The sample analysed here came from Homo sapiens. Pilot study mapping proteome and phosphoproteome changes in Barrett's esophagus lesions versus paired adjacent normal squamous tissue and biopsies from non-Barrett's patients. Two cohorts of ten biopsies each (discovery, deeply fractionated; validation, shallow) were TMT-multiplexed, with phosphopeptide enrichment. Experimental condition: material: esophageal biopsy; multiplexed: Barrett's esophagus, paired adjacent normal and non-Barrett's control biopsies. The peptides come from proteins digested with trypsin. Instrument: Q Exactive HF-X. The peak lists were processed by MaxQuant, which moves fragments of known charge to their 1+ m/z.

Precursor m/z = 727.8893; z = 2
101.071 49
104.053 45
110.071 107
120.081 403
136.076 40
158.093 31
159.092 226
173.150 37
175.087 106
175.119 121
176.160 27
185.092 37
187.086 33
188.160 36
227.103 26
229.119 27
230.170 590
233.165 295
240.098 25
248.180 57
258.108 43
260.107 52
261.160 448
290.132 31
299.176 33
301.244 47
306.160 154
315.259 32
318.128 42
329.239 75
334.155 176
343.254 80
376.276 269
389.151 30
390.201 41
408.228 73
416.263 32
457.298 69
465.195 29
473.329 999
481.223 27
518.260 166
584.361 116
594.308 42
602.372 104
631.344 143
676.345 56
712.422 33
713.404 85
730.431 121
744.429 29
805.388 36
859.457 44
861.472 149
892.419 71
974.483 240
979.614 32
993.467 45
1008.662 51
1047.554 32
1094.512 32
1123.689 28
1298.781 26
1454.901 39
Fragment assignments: 101.071 = immonium Q, 104.053 = immonium M, 120.081 = immonium F, 159.092 = immonium W, 227.103 = internal EP, 230.170 = tag ion, 233.165 = a(2), 240.098 = internal QE-H2O, 258.108 = internal QE, 260.107 = internal MQ, 261.160 = b(2), 290.132 = internal WM-CO, 306.160 = internal FW-CO, 318.128 = internal WM, 334.155 = internal FW, 376.276 = y(1), 389.151 = internal MQE, 408.228 = b(3), 465.195 = internal FWM, 473.329 = y(2), 481.223 = internal FFW, 584.361 = y(3)-H2O, 594.308 = b(4), 602.372 = y(3), 712.422 = y(4)-H2O, 713.404 = y(4)-NH3, 730.431 = y(4), 861.472 = y(5), 1047.554 = y(6)
Possible identities:
- LFFWMQEPK[TMT6plex], firm, 99%
Modifications: a TMT 6/10/11-plex tag on K9
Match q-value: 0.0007
From protein: Proteasomal ubiquitin receptor ADRM1 (ADRM1, Q16186)
Residues: 105-113
Precursor neutral mass: 1453.764 Da
Order taken from the database: L1-F2